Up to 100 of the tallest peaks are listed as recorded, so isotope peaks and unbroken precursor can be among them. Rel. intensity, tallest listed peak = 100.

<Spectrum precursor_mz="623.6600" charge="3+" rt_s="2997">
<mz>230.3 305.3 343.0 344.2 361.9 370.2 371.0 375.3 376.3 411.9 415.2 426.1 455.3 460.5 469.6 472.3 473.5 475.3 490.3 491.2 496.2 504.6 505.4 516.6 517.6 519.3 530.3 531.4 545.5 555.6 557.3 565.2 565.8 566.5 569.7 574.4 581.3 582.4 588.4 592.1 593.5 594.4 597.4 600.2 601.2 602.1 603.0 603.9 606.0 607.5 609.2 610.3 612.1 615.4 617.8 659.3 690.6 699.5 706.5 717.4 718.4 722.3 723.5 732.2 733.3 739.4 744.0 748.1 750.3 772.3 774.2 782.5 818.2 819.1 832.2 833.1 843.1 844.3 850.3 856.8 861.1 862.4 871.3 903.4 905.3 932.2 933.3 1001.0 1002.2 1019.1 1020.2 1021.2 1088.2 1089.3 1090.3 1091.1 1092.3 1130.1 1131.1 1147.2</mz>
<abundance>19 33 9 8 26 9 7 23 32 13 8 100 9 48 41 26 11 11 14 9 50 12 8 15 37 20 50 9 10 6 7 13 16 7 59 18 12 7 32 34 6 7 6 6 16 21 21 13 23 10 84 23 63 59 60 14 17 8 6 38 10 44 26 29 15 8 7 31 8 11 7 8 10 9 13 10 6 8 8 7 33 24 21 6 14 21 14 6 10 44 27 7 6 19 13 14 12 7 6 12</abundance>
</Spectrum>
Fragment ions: 375.3 y3 +SLR; 490.3 y4 +D; 732.2 y6 +NQ; 861.1 y7 +E; 932.2 y8 +A; 1019.1 y9 +S; 1147.2 y10 +Q; 574.4 y10^2; 699.5 y12^2 +HL; 343.0 b1 +(+229.16)-L; 472.3 b2 +E; 609.2 b3 +H; 305.3 b3^2; 722.3 b4 +L; 850.3 b5 +Q; 426.1 b5^2; 469.6 b6^2 +S; 504.6 b7^2 +A; 569.7 b8^2 +E; 748.1 b11^2 +NQD; 600.2 y5-H2O; 601.2 y5-NH3; 581.3 a3; 617.8 prec-H2O^3; 610.3 b3 M+1; 723.5 b4 M+1; 733.3 y6 M+1; 933.3 y8 M+1; 1020.2 y9 M+1
Peptide call: (+229.16)-LEHLQSAENQDSLR (99%)
Theoretical neutral mass: 1867.9591 Da
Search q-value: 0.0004
Protein: Stonin-1 (STON1, Q9Y6Q2)
Protein's organism: Homo sapiens
Neutral mass: 1867.958 Da
Residues the ladder does not order: N9-Q10, S12-R14

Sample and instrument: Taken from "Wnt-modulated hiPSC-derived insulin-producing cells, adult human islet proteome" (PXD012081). Sample origin: Homo sapiens. Sample details: run type: fraction series; material: hiPSC-derived pancreatic endocrine cells and adult pancreatic islets (mixed in TMT pool); extract: basic pH reversed-phase peptide fraction. enzyme=trypsin. Run on Orbitrap Fusion, fragmented with CID. Low-resolution MS/MS; allow 0.5 m/z on fragment masses.